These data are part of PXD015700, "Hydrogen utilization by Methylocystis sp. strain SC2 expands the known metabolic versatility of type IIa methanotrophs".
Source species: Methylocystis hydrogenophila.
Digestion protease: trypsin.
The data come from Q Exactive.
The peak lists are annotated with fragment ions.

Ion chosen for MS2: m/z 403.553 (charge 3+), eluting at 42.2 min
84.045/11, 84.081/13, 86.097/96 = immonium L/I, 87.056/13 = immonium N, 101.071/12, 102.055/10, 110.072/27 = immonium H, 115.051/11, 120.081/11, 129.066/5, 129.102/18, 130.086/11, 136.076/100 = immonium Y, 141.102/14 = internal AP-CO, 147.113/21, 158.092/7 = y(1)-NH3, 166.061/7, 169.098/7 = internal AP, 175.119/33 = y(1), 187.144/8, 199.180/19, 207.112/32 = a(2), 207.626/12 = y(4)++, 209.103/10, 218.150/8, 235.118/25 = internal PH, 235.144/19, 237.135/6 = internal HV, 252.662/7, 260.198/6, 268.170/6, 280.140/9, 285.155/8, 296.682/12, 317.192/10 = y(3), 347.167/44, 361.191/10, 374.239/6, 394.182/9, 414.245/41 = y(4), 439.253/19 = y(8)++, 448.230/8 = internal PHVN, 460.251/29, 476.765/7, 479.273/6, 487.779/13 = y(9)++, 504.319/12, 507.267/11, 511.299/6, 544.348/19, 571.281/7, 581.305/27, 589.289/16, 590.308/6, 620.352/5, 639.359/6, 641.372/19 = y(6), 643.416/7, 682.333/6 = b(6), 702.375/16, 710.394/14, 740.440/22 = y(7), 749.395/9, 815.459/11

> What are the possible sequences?
- YAPHVNLPAAR, high

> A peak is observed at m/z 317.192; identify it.
What appears at m/z 317.192 is y(3), namely the last 3 residues (AAR), charge 1+.